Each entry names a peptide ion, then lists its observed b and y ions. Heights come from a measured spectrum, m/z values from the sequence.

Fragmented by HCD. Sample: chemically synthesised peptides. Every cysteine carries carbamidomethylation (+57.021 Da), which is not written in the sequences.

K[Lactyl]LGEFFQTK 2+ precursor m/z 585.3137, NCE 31
147.1128	14 [y1+]
248.1605	18 [y2+]
262.1474	2 [y4++]
314.2074	16 [b2+]
371.2289	8 [b3+]
376.2191	14 [y3+]
500.2715	5 [b4+]
523.2875	14 [y4+]
647.3399	4 [b5+]
670.3559	17 [y5+]
794.4083	1 [b6+]
856.4199	100 [y7+]
922.4669	1 [b7+]
969.5040	24 [y8+]
1023.5146	1 [b8+]

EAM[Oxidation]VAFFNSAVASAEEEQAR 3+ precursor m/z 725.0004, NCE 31
175.1190	81 [y1+]
201.0870	2 [b2+]
246.1561	5 [y2+]
252.1323	4 [y4++]
348.1224	8 [b3+]
374.2146	9 [y3+]
381.1748	11 [y6++]
447.1908	29 [b4+]
503.2572	27 [y4+]
518.2279	12 [b5+]
624.2968	41 [y12++]
632.2998	58 [y5+]
665.2963	31 [b6+]
681.3182	4 [y13++]
761.3424	40 [y6+]
828.3867	5 [y15++]
832.3795	49 [y7+]
913.4394	3 [y17++]
919.4116	100 [y8+]
990.4487	71 [y9+]
1084.4768	21 [b10+]
1089.5171	16 [y10+]
1160.5542	2 [y11+]
1183.5452	6 [b11+]

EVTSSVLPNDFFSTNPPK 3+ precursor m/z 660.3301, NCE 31
147.1128	40 [y1+]
171.1128	8 [y3++]
228.1343	20 [y4++]
229.1183	38 [b2+]
244.1656	21 [y2+]
330.1660	25 [b3+]
341.2183	83 [y3+]
395.7083	3 [y7++]
417.1980	13 [b4+]
455.2613	14 [y4+]
556.3090	10 [y5+]
632.3038	27 [y11++]
643.3409	100 [y6+]
688.8459	2 [y12++]
716.3825	11 [b7+]
790.4094	53 [y7+]
927.4782	1 [b9+]
937.4778	4 [y8+]
1042.5051	3 [b10+]
1052.5048	14 [y9+]
1166.5476	6 [y10+]
1189.5735	1 [b11+]
1263.6005	3 [y11+]
1376.6844	1 [y12+]

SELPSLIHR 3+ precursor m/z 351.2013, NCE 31
156.5926	1 [y2++]
175.1190	47 [y1+]
213.1346	2 [y3++]
217.0819	51 [b2+]
269.6766	1 [y4++]
312.1779	22 [y2+]
313.1927	12 [y5++]
330.1660	4 [b3+]
361.7190	100 [y6++]
418.2610	17 [y7++]
425.2619	25 [y3+]
427.2187	1 [b4+]
439.2425	1 [b8++]
482.7823	2 [y8++]
514.2507	1 [b5+]
538.3460	18 [y4+]
625.3780	55 [y5+]
627.3348	1 [b6+]
722.4308	20 [y6+]

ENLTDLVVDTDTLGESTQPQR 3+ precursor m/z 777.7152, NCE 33
175.1190	35 [y1+]
244.0928	44 [b2+]
303.1775	5 [y2+]
357.1768	11 [b3+]
400.2303	59 [y3+]
528.2889	7 [y4+]
629.3365	18 [y5+]
686.3356	10 [b6+]
716.3686	37 [y6+]
785.4039	13 [b7+]
845.4112	17 [y7+]
902.4326	100 [y8+]
1015.5167	21 [y9+]
1100.5470	3 [b10+]
1116.5643	12 [y10+]
1332.6390	4 [y12+]
1447.6659	5 [y13+]

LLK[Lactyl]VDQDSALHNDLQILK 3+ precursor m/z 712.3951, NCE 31
147.1128	69 [y1+]
187.1441	7 [y3++]
227.1754	59 [b2+]
251.1734	1 [y4++]
260.1969	48 [y2+]
321.1971	2 [b5++]
373.2809	29 [y3+]
427.2915	97 [b3+]
486.2558	3 [b8++]
490.7798	9 [y8++]
501.3395	7 [y4+]
526.3599	8 [b4+]
547.3218	2 [y9++]
578.3164	3 [b10++]
582.8404	1 [y10++]
614.4236	20 [y5+]
626.3564	37 [y11++]
641.3868	1 [b5+]
646.8459	2 [b11++]
683.8699	6 [y12++]
729.4505	11 [y6+]
747.8992	16 [y13++]
769.4454	1 [b6+]
805.4127	93 [y14++]
817.9229	2 [b14++]
843.4935	33 [y7+]
854.9468	100 [y15++]
881.9521	2 [b15++]
955.0049	72 [y16++]
971.5044	3 [b8+]
980.5524	31 [y8+]
1011.5469	7 [y17++]
1042.5415	2 [b9+]
1093.6365	14 [y9+]
1155.6256	2 [b10+]
1164.6736	7 [y10+]
1251.7056	11 [y11+]
1292.6844	1 [b11+]
1366.7325	13 [y12+]
1494.7911	1 [y13+]
1609.8180	3 [y14+]
1762.8970	1 [b15+]